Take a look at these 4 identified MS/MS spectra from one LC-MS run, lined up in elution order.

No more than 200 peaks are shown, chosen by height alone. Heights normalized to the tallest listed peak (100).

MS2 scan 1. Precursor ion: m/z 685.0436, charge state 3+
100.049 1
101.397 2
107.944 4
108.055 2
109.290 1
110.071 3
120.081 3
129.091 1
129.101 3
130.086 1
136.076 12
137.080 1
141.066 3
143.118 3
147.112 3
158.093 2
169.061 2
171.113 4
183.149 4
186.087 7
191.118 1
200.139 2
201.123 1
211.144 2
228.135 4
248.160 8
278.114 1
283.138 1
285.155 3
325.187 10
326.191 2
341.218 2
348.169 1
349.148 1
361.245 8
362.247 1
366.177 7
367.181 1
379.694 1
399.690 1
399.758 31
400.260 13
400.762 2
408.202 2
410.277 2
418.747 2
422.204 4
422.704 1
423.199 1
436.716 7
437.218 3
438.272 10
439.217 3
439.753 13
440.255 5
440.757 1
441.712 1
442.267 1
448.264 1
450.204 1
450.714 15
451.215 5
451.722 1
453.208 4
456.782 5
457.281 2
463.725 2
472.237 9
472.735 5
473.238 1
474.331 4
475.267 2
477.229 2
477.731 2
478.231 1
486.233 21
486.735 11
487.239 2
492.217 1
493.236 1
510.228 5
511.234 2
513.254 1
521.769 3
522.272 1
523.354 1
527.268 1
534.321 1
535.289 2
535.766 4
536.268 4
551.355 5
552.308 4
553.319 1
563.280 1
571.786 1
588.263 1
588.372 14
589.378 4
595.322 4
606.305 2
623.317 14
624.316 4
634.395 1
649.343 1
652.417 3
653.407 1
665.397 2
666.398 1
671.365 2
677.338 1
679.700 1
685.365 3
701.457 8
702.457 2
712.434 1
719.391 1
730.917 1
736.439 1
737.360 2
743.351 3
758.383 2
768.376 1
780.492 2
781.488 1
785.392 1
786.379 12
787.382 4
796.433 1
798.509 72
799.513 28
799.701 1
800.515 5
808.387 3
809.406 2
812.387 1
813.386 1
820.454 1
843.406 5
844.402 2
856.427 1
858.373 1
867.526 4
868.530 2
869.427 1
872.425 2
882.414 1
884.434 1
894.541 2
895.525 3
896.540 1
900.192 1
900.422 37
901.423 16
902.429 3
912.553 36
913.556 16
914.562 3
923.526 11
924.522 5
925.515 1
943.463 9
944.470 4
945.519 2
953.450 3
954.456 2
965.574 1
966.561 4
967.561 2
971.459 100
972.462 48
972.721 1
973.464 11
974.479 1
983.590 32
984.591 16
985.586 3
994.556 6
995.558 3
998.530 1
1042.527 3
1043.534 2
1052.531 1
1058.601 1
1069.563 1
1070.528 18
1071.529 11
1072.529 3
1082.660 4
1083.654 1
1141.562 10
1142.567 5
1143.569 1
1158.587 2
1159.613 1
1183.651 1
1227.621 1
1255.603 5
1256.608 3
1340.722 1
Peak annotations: 147.112 is y_1+, 248.160 is y_2+, 361.245 is y_3+, 474.331 is y_4+, 588.372 is y_5+, 701.457 is y_6+, 798.509 is y_7+, 399.758 is y_7++, 912.553 is y_8+, 456.782 is y_8++, 983.590 is y_9+, 1082.660 is y_10+, 366.177 is b_3+, 453.208 is b_4+, 510.228 is b_5+, 623.317 is b_6+, 786.379 is b_7+, 843.406 is b_8+, 422.204 is b_8++, 900.422 is b_9+, 450.714 is b_9++, 971.459 is b_10+, 486.233 is b_10++, 1070.528 is b_11+, 535.766 is b_11++, 1141.562 is b_12+, 1255.603 is b_13+, 129.101 is y_1-H2O+, 130.086 is y_1-NH3+, 780.492 is y_7-H2O+, 894.541 is y_8-H2O+, 895.525 is y_8-NH3+, 448.264 is y_8-NH3++, 965.574 is y_9-H2O+, 966.561 is y_9-NH3+, 348.169 is b_3-H2O+, 492.217 is b_5-H2O+, 882.414 is b_9-H2O+, 441.712 is b_9-H2O++, 953.450 is b_10-H2O+, 477.229 is b_10-H2O++, 201.123 is a_2+, 595.322 is a_6+, 758.383 is a_7+, 872.425 is a_9+, 943.463 is a_10+, 1042.527 is a_11+, 1227.621 is a_13+, 143.118 is GL-CO internal, 158.093 is AN-CO internal, 171.113 is GL internal, 183.149 is PI-CO internal, 186.087 is AN internal, 200.139 is IN-CO internal, 211.144 is PI internal, 228.135 is IN internal, 278.114 is YGG internal, 283.138 is ANP internal, 285.155 is VAN internal, 325.187 is NPI internal, 341.218 is INI internal, 349.148 is YGGA internal, 438.272 is PINI internal, 442.267 is NILT internal, 551.355 is PINIL internal, 110.071 is imm H, 136.076 is imm Y, 137.080 is imm Y 13C, 326.191 is NPI internal 13C, 362.247 is y_3+ 13C, 367.181 is b_3+ 13C, 400.260 is y_7++ 13C, 400.762 is y_7++ 13C2, 422.704 is b_8++ 13C, 451.215 is b_9++ 13C, 457.281 is y_8++ 13C, 486.735 is b_10++ 13C, 487.239 is b_10++ 13C2, 511.234 is b_5+ 13C, 536.268 is b_11++ 13C, 589.378 is y_5+ 13C, 624.316 is b_6+ 13C, 702.457 is y_6+ 13C, 787.382 is b_7+ 13C, 799.513 is y_7+ 13C, 800.515 is y_7+ 13C2, 844.402 is b_8+ 13C, 901.423 is b_9+ 13C, 902.429 is b_9+ 13C2, 913.556 is y_8+ 13C, 914.562 is y_8+ 13C2, 944.470 is a_10+ 13C, 954.456 is b_10-H2O+ 13C, 967.561 is y_9-NH3+ 13C, 972.462 is b_10+ 13C, 973.464 is b_10+ 13C2, 984.591 is y_9+ 13C, 985.586 is y_9+ 13C2, 1043.534 is a_11+ 13C, 1071.529 is b_11+ 13C, 1072.529 is b_11+ 13C2, 1083.654 is y_10+ 13C, 1142.567 is b_12+ 13C, 1143.569 is b_12+ 13C2, 1256.608 is b_13+ 13C
Suggested sequence: DLHSGLYGGAVANPINILTK [firm]

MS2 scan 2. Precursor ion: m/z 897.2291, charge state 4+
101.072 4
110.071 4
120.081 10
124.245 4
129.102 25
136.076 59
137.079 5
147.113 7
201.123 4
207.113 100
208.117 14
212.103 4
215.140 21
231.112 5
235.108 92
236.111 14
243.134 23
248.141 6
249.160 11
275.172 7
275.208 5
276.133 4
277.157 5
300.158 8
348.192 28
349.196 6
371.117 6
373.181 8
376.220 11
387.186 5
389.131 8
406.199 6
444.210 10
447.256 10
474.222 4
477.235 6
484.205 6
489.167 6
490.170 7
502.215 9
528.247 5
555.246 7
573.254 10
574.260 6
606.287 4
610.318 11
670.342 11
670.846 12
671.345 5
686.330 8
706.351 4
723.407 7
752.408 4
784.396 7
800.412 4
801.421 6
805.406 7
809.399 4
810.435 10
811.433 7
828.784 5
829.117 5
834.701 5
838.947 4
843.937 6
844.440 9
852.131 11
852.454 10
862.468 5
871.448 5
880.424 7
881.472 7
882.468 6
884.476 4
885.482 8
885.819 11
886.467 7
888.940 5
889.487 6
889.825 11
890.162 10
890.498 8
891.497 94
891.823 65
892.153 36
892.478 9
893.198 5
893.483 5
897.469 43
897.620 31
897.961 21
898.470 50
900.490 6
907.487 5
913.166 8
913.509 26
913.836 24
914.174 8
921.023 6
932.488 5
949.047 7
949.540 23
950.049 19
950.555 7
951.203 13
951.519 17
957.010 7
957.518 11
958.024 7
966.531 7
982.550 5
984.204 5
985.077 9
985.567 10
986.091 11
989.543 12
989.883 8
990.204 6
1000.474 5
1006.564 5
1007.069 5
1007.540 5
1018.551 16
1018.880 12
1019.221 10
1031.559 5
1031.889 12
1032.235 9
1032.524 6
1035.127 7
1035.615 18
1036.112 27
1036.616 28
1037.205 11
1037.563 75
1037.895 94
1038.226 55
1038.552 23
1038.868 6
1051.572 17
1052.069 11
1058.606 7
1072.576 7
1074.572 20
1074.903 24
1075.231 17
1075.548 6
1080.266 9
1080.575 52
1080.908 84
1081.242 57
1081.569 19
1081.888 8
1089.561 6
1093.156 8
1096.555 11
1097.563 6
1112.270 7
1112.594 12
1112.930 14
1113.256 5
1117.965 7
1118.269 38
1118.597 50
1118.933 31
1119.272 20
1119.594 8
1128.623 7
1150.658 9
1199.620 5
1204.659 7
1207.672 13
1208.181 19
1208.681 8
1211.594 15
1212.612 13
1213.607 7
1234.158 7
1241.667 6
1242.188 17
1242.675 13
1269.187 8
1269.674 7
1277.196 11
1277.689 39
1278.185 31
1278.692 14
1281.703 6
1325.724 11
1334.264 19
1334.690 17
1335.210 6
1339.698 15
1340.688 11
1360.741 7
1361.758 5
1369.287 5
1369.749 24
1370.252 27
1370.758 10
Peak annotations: 147.113 is y_1+, 275.172 is y_2+, 376.220 is y_3+, 447.256 is y_4+, 610.318 is y_5+, 723.407 is y_6+, 810.435 is y_7+, 881.472 is y_8+, 1096.555 is y_10+, 1211.594 is y_11+, 1339.698 is y_12+, 670.342 is y_12++, 800.412 is y_14++, 843.937 is y_15++, 900.490 is y_16++, 957.010 is y_17++, 1006.564 is y_18++, 1241.667 is y_22++, 1277.196 is y_23++, 889.487 is y_24+++, 913.166 is y_25+++, 235.108 is b_2+, 348.192 is b_3+, 477.235 is b_4+, 129.102 is y_1-H2O+, 1360.741 is y_25-NH3++, 207.113 is a_2+, 300.158 is LEG internal, 387.186 is LEGS internal, 389.131 is EGSD internal, 406.199 is YLE internal, 101.072 is imm Q, 120.081 is imm F, 136.076 is imm Y, 137.079 is imm Y 13C, 208.117 is a_2+ 13C, 236.111 is b_2+ 13C, 349.196 is b_3+ 13C, 670.846 is y_12++ 13C, 671.345 is y_12++ 13C2, 811.433 is y_7+ 13C, 844.440 is y_15++ 13C, 882.468 is y_8+ 13C, 889.825 is y_24+++ 13C, 890.162 is y_24+++ 13C2, 890.498 is y_24+++ 13C3, 957.518 is y_17++ 13C, 958.024 is y_17++ 13C2, 1007.069 is y_18++ 13C, 1097.563 is y_10+ 13C
Suggested sequence: AYLEGSDIALANNNKVLLSFIKDNTASLYATQK [firm]

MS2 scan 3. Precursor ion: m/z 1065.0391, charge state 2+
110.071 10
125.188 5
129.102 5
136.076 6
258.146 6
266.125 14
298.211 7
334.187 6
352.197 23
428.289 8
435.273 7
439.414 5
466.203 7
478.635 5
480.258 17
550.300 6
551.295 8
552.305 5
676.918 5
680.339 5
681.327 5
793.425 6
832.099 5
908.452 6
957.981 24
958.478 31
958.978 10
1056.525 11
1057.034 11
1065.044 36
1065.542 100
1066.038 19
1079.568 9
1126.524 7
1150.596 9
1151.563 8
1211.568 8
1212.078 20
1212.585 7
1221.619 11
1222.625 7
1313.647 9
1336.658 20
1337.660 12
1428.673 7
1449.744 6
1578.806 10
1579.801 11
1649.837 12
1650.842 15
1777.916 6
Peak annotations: 435.273 is y_3+, 550.300 is y_4+, 1079.568 is y_8+, 1150.596 is y_9+, 1221.619 is y_10+, 1336.658 is y_11+, 1449.744 is y_12+, 1578.806 is y_13+, 1649.837 is y_14+, 957.981 is y_16++, 352.197 is b_3+, 480.258 is b_4+, 551.295 is b_5+, 680.339 is b_6+, 793.425 is b_7+, 908.452 is b_8+, 1579.801 is b_14+, 334.187 is b_3-H2O+, 1056.525 is precursor-NH3++, 1065.044 is precursor++, 266.125 is HQ internal, 466.203 is HQAE internal, 110.071 is imm H, 958.478 is y_16++ 13C, 958.978 is y_16++ 13C2, 1057.034 is precursor-NH3++ 13C, 1222.625 is y_10+ 13C, 1337.660 is y_11+ 13C, 1650.842 is y_14+ 13C
Suggested sequence: TIHQAEIDAAC[+71.0371]ELIDFLR [good]

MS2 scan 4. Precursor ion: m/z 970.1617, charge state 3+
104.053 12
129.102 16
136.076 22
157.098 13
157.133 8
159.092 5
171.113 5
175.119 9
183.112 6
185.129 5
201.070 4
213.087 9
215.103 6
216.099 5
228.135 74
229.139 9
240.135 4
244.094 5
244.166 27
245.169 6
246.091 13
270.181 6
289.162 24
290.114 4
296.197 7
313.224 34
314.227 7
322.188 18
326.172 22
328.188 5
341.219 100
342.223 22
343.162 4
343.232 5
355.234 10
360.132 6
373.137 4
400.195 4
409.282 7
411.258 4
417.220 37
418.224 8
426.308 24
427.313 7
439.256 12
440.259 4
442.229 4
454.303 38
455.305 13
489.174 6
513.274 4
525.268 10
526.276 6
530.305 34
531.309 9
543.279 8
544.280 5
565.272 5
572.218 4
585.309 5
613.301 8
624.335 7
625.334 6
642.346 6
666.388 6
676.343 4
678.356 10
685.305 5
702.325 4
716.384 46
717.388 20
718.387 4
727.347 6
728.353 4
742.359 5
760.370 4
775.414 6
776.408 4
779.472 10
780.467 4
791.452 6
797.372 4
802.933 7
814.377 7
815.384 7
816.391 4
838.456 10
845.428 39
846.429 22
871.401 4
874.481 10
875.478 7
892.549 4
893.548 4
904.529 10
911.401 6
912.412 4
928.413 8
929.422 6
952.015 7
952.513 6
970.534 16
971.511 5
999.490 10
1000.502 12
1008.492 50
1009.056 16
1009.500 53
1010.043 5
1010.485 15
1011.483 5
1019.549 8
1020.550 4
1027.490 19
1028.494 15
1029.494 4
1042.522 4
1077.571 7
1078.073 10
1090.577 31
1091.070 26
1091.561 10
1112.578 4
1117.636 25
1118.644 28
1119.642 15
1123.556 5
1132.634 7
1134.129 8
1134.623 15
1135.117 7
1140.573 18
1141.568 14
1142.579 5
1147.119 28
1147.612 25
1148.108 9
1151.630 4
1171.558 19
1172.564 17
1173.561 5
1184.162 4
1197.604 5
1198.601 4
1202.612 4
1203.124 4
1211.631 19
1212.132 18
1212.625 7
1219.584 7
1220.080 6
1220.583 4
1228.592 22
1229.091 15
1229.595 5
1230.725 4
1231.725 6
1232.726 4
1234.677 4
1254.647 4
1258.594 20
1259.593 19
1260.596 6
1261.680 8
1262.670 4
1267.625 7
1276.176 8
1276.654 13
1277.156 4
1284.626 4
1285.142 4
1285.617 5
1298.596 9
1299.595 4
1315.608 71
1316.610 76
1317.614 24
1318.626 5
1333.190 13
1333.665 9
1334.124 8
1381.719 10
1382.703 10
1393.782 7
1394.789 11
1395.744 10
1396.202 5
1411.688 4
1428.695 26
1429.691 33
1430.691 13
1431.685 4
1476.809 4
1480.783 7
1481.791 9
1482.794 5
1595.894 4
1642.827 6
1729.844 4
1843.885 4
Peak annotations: 175.119 is y_1+, 289.162 is y_2+, 417.220 is y_3+, 530.305 is y_4+, 716.384 is y_5+, 845.428 is y_6+, 1008.492 is y_7+, 1171.558 is y_8+, 1258.594 is y_9+, 1315.608 is y_10+, 1428.695 is y_11+, 1284.626 is y_22++, 157.098 is b_2+, 228.135 is b_3+, 341.219 is b_4+, 454.303 is b_5+, 666.388 is b_7+, 779.472 is b_8+, 892.549 is b_9+, 1381.719 is b_14+, 1480.783 is b_15+, 400.195 is y_3-NH3+, 513.274 is y_4-NH3+, 1219.584 is y_21-NH3++, 129.102 is a_2+, 313.224 is a_4+, 426.308 is a_5+, 157.133 is AI-CO internal, 171.113 is VA internal, 185.129 is AI internal, 213.087 is PD internal, 270.181 is GVI internal, 326.172 is IPD internal, 439.256 is IIPD internal, 613.301 is PDILC[+71.0371] internal, 727.347 is PDILC[+71.0371]N internal, 136.076 is imm Y, 159.092 is imm W, 229.139 is b_3+ 13C, 314.227 is a_4+ 13C, 342.223 is b_4+ 13C, 418.224 is y_3+ 13C, 427.313 is a_5+ 13C, 440.259 is IIPD internal 13C, 455.305 is b_5+ 13C, 531.309 is y_4+ 13C, 717.388 is y_5+ 13C, 718.387 is y_5+ 13C2, 728.353 is PDILC[+71.0371]N internal 13C, 846.429 is y_6+ 13C, 893.548 is b_9+ 13C, 1009.500 is y_7+ 13C, 1172.564 is y_8+ 13C, 1173.561 is y_8+ 13C2, 1220.080 is y_21-NH3++ 13C, 1220.583 is y_21-NH3++ 13C2, 1259.593 is y_9+ 13C, 1260.596 is y_9+ 13C2, 1316.610 is y_10+ 13C, 1317.614 is y_10+ 13C2, 1318.626 is y_10+ 13C3, 1429.691 is y_11+ 13C, 1430.691 is y_11+ 13C2, 1431.685 is y_11+ 13C3, 1481.791 is b_15+ 13C, 1482.794 is b_15+ 13C2
Suggested sequence: GVAIIPDILC[+71.0371]NSGGVIGSYYEWLQNR [good]
Probable second peptide in the scan: VDLNTVITDITESIYIPDHVQVVVPK/3 at m/z 969.86, with 215.103 is b_2+, 244.166 is y_2+, 328.188 is b_3+, 343.232 is y_3+, 442.229 is b_4+, 543.279 is b_5+, 642.346 is b_6+, 971.511 is b_9+, 1117.636 is y_10+, 1230.725 is y_11+, 1393.782 is y_12+

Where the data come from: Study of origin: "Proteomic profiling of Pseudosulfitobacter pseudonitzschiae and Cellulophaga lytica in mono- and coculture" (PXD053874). Species in the dataset: Cellulophaga lytica and Pseudosulfitobacter pseudonitzschiae. Sample details: material: cells from agar colonies; medium: RMAR agar (1.2% agar). Enzymatic digestion was performed using trypsin. The spectra come from Orbitrap Exploris 480, and fragmentation was by HCD.